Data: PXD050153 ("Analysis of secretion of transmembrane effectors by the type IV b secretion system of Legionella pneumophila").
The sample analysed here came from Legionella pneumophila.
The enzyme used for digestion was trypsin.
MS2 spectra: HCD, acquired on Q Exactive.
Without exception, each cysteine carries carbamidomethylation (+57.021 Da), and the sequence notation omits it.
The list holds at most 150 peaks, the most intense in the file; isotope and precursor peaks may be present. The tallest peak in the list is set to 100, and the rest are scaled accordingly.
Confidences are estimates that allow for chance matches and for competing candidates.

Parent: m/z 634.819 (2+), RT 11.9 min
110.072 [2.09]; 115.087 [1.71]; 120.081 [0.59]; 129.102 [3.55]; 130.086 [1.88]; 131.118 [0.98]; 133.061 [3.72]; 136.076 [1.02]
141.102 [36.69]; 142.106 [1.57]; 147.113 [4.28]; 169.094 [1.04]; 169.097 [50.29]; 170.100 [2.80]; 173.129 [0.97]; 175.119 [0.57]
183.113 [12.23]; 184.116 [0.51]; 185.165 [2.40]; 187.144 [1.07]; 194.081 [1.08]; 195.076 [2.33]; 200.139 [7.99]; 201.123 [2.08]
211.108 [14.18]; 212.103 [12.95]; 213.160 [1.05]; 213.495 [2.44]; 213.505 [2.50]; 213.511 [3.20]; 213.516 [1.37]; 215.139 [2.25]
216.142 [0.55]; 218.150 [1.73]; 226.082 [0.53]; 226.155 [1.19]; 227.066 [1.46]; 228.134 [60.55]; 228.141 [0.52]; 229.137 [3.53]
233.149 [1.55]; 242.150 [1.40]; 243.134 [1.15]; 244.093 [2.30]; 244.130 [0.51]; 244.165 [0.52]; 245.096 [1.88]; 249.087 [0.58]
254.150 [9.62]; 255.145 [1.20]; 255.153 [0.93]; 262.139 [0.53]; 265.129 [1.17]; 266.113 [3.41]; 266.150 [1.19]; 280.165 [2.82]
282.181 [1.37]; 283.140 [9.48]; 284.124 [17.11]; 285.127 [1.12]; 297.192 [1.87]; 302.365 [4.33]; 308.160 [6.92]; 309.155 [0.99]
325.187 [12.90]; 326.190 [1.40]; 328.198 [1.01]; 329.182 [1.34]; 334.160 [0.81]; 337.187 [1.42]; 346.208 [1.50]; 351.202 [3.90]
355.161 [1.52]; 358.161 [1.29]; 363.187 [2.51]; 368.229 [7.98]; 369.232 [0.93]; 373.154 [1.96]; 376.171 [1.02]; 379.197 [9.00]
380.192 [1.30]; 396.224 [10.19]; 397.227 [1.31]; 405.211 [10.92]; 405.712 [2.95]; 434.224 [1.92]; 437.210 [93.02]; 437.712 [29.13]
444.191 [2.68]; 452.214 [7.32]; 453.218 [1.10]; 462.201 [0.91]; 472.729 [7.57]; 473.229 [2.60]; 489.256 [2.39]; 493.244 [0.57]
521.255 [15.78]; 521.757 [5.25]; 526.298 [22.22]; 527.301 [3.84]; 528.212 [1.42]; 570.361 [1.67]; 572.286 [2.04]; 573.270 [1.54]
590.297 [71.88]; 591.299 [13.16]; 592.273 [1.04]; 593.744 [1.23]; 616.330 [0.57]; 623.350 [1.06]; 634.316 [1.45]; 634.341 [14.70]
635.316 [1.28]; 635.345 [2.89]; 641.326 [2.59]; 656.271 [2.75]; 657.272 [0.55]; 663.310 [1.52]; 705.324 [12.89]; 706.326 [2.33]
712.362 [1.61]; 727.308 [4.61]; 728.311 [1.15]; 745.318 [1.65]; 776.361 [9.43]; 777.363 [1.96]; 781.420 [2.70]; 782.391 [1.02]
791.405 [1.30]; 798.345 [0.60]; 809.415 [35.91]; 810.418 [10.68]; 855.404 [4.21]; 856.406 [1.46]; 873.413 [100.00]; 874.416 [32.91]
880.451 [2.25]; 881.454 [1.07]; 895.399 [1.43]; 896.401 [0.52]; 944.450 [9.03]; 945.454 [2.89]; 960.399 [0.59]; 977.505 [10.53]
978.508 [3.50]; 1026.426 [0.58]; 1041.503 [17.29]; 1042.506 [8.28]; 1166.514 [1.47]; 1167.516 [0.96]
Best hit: LNPAPADPM(ox)QAK (0.99)
Chemical formula: C54H89N15O18S; Calculated mass: 1267.6231 Da; Bonds covered: 10 of 11; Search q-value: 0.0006; Taxon: Legionella pneumophila; Measured neutral mass: 1267.623 Da; Order taken from the database: L1-N2
Identified fragments:
| m/z | ion |
|---|---|
| 147.11 | y1 |
| 218.15 | y2 |
| 346.21 | y3 |
| 493.24 | y4 |
| 590.30 | y5 |
| 705.32 | y6 |
| 776.36 | y7 |
| 873.41 | y8 |
| 437.21 | y8²⁺ |
| 944.45 | y9 |
| 472.73 | y9²⁺ |
| 1041.50 | y10 |
| 521.26 | y10²⁺ |
| 228.13 | b2 |
| 325.19 | b3 |
| 396.22 | b4 |
| 129.10 | y1-H2O |
| 130.09 | y1-NH3 |
| 201.12 | y2-NH3 |
| 328.20 | y3-H2O |
| 329.18 | y3-NH3 |
| 526.30 | y5-CH4SO |
| 573.27 | y5-NH3 |
| 641.33 | y6-CH4SO |
| 712.36 | y7-CH4SO |
| 809.42 | y8-CH4SO |
| 855.40 | y8-H2O |
| 405.21 | y8-CH4SO²⁺ |
| 880.45 | y9-CH4SO |
| 977.51 | y10-CH4SO |
| 489.26 | y10-CH4SO²⁺ |
| 211.11 | b2-NH3 |
| 308.16 | b3-NH3 |
| 379.20 | b4-NH3 |
| 200.14 | a2 |
| 297.19 | a3 |
| 368.23 | a4 |
| 141.10 | int(PA-CO) |
| 169.10 | int(PA) |
| 212.10 | int(NP) |
| 245.10 | int(PM(ox)) |
| 266.15 | int(PAP) |
| 283.14 | int(NPA) |
| 284.12 | int(PAD) |
| 337.19 | int(PAPA) |
| 355.16 | int(APAD) |
| 373.15 | int(PM(ox)Q) |
| 380.19 | int(NPAP) |
| 444.19 | int(PM(ox)QA) |
| 452.21 | int(PAPAD) |
| 528.21 | int(PADPM(ox)) |
| 656.27 | int(PADPM(ox)Q) |
| 142.11 | int(PA-CO) isotope |
| 170.10 | int(PA) isotope |
| 229.14 | b2 isotope |
| 285.13 | int(PAD) isotope |
| 326.19 | b3 isotope |
| 369.23 | a4 isotope |
| 397.23 | b4 isotope |
| 405.71 | y8-CH4SO²⁺ isotope |
| 437.71 | y8²⁺ isotope |
| 453.22 | int(PAPAD) isotope |
| 473.23 | y9²⁺ isotope |
| 521.76 | y10²⁺ isotope |
| 527.30 | y5-CH4SO isotope |
| 591.30 | y5 isotope |
| 657.27 | int(PADPM(ox)Q) isotope |
| 706.33 | y6 isotope |
| 777.36 | y7 isotope |
| 810.42 | y8-CH4SO isotope |
| 856.41 | y8-H2O isotope |
| 874.42 | y8 isotope |
| 881.45 | y9-CH4SO isotope |
| 945.45 | y9 isotope |
| 978.51 | y10-CH4SO isotope |
| 1042.51 | y10 isotope |